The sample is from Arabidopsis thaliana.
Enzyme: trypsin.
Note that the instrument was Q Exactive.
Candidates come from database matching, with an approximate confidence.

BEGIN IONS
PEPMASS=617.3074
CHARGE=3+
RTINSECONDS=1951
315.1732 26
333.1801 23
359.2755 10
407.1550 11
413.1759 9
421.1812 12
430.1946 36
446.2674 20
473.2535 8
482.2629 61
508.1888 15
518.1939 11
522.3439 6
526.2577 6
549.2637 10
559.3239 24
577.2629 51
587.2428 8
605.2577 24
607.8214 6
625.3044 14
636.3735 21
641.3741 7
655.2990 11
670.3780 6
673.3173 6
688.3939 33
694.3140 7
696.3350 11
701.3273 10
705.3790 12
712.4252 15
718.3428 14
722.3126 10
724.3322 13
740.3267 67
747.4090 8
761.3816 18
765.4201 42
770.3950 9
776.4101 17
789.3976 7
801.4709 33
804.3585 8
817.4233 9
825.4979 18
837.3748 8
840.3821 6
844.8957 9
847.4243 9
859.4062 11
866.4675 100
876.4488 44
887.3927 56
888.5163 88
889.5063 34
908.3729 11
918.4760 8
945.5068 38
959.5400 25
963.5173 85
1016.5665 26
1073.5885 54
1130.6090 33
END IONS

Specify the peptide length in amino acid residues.
Its length is 15 residues.

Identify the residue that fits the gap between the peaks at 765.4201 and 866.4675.
A gap of 101.0474 fits threonine (T), residue mass 101.0477.

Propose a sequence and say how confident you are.
YFKGEDFPTENYIVK
Chance of being right: 99%

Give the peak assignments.
866.4675 y7, 963.5173 y8, 740.3267 b6, 482.2629 y8^2, 887.3927 b7, 765.4201 y6, 945.5068 y8-H2O, 430.1946 internal-KGED, 605.2577 internal-PTENY, 636.3735 y5, 761.3816 y13-H2O^2, 625.3044 b5, 718.3428 internal-PTENYI, 407.1550 internal-ENY, 859.4062 a7, 722.3126 b6-H2O, 770.3950 y13^2, 747.4090 y6-H2O, 473.2535 y8-H2O^2

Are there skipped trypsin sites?
Missed sites: 1, after K3.

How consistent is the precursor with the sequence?
The theoretical m/z is 617.3051, which gives an error of +3.8 ppm.

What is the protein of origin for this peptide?
Formate dehydrogenase, chloroplastic/mitochondrial (FDH1, Q9S7E4), residues 361 to 375 (other genes whose proteins hold it: 2).